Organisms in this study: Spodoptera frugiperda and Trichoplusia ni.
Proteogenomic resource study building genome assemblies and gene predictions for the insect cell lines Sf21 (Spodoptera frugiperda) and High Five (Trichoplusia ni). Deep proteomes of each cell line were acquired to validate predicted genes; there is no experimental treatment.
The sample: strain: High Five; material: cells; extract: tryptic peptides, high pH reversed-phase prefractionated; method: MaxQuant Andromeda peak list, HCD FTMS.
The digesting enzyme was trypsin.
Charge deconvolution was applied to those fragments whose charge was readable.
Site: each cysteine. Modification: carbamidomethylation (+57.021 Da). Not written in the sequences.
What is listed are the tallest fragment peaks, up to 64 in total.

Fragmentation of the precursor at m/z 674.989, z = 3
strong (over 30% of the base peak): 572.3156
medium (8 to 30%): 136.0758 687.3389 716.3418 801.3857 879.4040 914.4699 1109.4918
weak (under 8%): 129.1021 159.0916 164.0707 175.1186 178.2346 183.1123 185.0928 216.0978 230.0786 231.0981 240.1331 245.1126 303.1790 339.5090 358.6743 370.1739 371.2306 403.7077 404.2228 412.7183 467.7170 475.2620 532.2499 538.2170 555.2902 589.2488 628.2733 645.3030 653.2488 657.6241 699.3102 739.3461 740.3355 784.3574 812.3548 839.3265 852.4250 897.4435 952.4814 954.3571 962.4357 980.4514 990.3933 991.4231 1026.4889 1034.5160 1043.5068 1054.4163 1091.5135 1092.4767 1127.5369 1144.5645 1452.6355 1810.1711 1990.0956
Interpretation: KEICNAYTELNDPATQR
Confidence: 99%
Molecular formula: C84H135N25O31S
Matched intensity: 81%
Precursor neutral mass: 2021.945 Da
Order not shown by the fragments: K1-I3, C4-N5
Ions assigned:
m/z 136.0758: immonium Y
m/z 175.1186: y1
m/z 230.0786: internal ND
m/z 231.0981: internal TE
m/z 240.1331: b2-18
m/z 303.1790: y2
m/z 358.6743: b6^2+
m/z 371.2306: b3
m/z 404.2228: y3
m/z 475.2620: y4
m/z 555.2902: y5-17
m/z 572.3156: y5
m/z 628.2733: b5-17
m/z 645.3030: b5
m/z 687.3389: y6
m/z 699.3102: b6-17
m/z 716.3418: b6
m/z 784.3574: y7-17
m/z 801.3857: y7
m/z 879.4040: b7
m/z 897.4435: y8-17
m/z 914.4699: y8
m/z 962.4357: b8-18
m/z 980.4514: b8
m/z 1026.4889: y9-17
m/z 1043.5068: y9
m/z 1092.4767: b9-17
m/z 1109.4918: b9
m/z 1127.5369: y10-17
m/z 1144.5645: y10